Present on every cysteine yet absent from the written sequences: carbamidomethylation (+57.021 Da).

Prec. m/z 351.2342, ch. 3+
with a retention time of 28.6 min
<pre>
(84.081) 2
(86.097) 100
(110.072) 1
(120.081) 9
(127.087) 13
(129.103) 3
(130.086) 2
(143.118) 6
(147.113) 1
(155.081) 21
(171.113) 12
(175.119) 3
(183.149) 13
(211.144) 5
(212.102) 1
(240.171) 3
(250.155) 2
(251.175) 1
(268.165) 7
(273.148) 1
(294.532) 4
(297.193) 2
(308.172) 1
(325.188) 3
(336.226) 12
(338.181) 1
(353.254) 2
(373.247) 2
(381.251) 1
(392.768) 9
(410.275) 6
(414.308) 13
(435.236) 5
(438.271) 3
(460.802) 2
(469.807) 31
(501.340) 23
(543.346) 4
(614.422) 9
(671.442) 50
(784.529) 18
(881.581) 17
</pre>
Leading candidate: IGPLGLSPK(me3)K - very likely
Precursor error: +0.6 ppm | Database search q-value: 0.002 | Protein's organism: Sordaria macrospora | Order taken from the database: P8-K9
Peaks accounted for:
<pre>
(84.081) 2 (Imm-K-NH3)
(86.097) 100 (Imm-L/I)
(110.072) 1 (n/a)
(120.081) 9 (n/a)
(127.087) 13 (GP-CO internal)
(129.103) 3 (y1-H2O+)
(130.086) 2 (y1-NH3+)
(143.118) 6 (a2+)
(147.113) 1 (y1+)
(155.081) 21 (GP internal)
(171.113) 12 (b2+)
(175.119) 3 (n/a)
(183.149) 13 (PL-CO internal)
(211.144) 5 (PL internal)
(212.102) 1 (n/a)
(240.171) 3 (a3+)
(250.155) 2 (b3-H2O+)
(251.175) 1 (y4++)
(268.165) 7 (b3+)
(273.148) 1 (n/a)
(294.532) 4 (y8+++)
(297.193) 2 (n/a)
(308.172) 1 (n/a)
(325.188) 3 (GPLG internal)
(336.226) 12 (y6++)
(338.181) 1 (n/a)
(353.254) 2 (a4+)
(373.247) 2 (n/a)
(381.251) 1 (b4+)
(392.768) 9 (y7++)
(410.275) 6 (a5+)
(414.308) 13 (y3+)
(435.236) 5 (n/a)
(438.271) 3 (b5+)
(460.802) 2 (y9-H2O++)
(469.807) 31 (y9++)
(501.340) 23 (y4+)
(543.346) 4 (n/a)
(614.422) 9 (y5+)
(671.442) 50 (y6+)
(784.529) 18 (y7+)
(881.581) 17 (y8+)
</pre>

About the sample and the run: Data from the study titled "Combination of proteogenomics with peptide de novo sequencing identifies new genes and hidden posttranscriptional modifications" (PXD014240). Taxonomy: Sordaria macrospora. Experimental condition: strain: R19027 (wild type); genotype: wild type; genome: PRJNA391581; material: mycelium; time: 7 days; medium: BMM liquid medium; method: trypsin digestion, pH 8. Digested with trypsin.